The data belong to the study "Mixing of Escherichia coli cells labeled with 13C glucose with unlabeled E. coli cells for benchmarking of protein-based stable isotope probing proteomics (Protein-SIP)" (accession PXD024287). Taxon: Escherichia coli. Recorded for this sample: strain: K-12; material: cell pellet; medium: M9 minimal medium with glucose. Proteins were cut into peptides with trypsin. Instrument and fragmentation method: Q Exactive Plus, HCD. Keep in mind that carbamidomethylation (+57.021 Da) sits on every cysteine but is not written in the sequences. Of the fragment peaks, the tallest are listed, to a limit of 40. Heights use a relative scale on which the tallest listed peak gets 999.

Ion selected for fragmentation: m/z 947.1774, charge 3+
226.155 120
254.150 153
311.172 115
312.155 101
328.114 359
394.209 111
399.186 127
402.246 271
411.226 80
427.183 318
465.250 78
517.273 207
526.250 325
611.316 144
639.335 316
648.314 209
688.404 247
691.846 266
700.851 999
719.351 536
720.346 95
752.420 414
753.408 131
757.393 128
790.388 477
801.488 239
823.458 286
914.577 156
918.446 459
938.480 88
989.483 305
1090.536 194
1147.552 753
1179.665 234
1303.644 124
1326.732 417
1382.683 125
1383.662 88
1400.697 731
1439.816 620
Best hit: DPDVVLLADKLFLPGVGTAQAAMDQVR
Confidence: 90%
Modified residues: none
Chemical formula: C126H207N33O39S
Monoisotopic mass: 2838.4950 Da
Precursor error: +5.4 ppm
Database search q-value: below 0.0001
Taxon: Escherichia coli
Neutral mass: 2838.510 Da
Residues whose order the peaks leave open: D1-D3, K10-L11, G15-V16, Q25-R27
What each peak is: y3 at 402.246, y4 at 517.273, y5 at 648.314, y6 at 719.351, y7 at 790.388, y8 at 918.446, y9 at 989.483, y10 at 1090.536, y11 at 1147.552, y13 at 1303.644, y14 at 1400.697, y14^2 at 700.851, y15^2 at 757.393, b3 at 328.114, b4 at 427.183, b5 at 526.250, b6 at 639.335, b7 at 752.420, b8 at 823.458, b9 at 938.480, b11 at 1179.665, b12 at 1326.732, b13 at 1439.816, y14-H2O at 1382.683, y14-NH3 at 1383.662, y14-H2O^2 at 691.846, a4 at 399.186, int. PGV at 254.150, int. PGVG at 311.172, int. PDV at 312.155, int. PDVV at 411.226